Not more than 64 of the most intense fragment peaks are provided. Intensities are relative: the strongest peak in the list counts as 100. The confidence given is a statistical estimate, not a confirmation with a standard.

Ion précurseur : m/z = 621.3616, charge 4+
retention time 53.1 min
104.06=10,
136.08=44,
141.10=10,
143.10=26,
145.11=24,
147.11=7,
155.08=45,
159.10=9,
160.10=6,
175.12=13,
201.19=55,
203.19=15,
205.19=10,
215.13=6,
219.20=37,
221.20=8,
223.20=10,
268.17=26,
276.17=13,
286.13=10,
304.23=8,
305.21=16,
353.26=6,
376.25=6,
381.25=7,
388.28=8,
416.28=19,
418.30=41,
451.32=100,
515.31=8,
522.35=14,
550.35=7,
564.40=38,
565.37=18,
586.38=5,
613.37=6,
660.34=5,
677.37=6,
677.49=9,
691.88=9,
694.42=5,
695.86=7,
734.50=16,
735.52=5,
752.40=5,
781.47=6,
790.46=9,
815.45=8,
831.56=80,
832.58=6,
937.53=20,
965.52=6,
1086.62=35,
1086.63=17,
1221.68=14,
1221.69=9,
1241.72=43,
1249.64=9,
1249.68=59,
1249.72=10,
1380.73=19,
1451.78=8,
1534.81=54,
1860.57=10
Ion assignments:
- 104.06: imm M
- 136.08: imm Y
- 305.21: whole tag
- 376.25: b_1
- 381.25: int. PGLL
- 416.28: y_5^2
- 451.32: y_1
- 515.31: b_2-NH3
- 564.40: y_2
- 677.49: y_3
- 734.50: y_4
- 815.45: b_5
- 831.56: y_5
- 1086.62: b_8
- 1221.69: a_9
- 1241.72: precursor^2
- 1249.68: b_9
- 1380.73: b_10
- 1451.78: b_11
- 1534.81: b_12-H2O
Candidates:
1) (itraq8)-ARPGEITGYMATVPGLLK(itraq8) (high, 99%)
Molecular formula: C98[13C]14H188N28[15N]2O30S | Calculated monoisotopic mass: 2481.4239 Da | Mass error: -2.6 ppm | Share of listed intensity explained: 50% | Bonds covered: 11 of 17 | Protein: Myeloid-associated differentiation marker (MYADM, Q96S97) | Measured neutral mass: 2481.417 Da | Residues the ladder does not order: R2-E5, I6-G8, T12-V13

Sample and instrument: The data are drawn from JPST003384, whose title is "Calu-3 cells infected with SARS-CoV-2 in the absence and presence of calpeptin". The sample originates from Homo sapiens. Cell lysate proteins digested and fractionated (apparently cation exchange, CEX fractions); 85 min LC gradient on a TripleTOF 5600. Peptides were produced with trypsin as the protease. Which instrument? TripleTOF 5600.